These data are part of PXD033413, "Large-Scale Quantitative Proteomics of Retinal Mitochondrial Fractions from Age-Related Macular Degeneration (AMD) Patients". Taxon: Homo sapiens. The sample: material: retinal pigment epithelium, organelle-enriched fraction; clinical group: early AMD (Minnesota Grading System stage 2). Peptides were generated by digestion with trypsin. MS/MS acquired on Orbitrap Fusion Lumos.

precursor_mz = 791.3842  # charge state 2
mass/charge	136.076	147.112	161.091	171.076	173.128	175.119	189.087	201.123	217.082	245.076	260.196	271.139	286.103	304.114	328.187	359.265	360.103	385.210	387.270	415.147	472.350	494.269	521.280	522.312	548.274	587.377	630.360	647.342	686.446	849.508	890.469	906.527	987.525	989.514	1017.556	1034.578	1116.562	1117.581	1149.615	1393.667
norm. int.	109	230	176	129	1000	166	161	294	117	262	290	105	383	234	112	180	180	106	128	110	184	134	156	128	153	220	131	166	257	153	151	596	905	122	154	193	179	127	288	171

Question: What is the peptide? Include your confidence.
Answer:
1. TSDEDQGYVDLVIK [firm]

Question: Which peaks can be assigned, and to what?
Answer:
| m/z | ion |
|---|---|
| 136.076 | immonium Y |
| 147.112 | y1 |
| 161.091 | a2 |
| 171.076 | b2-H2O |
| 189.087 | b2 |
| 217.082 | internal DE-CO |
| 245.076 | internal DE |
| 260.196 | y2 |
| 286.103 | b3-H2O |
| 304.114 | b3 |
| 328.187 | internal VDL |
| 359.265 | y3 |
| 360.103 | internal DED |
| 415.147 | b4-H2O |
| 472.350 | y4 |
| 587.377 | y5 |
| 686.446 | y6 |
| 849.508 | y7 |
| 906.527 | y8 |
| 1017.556 | y9-NH3 |
| 1034.578 | y9 |
| 1149.615 | y10 |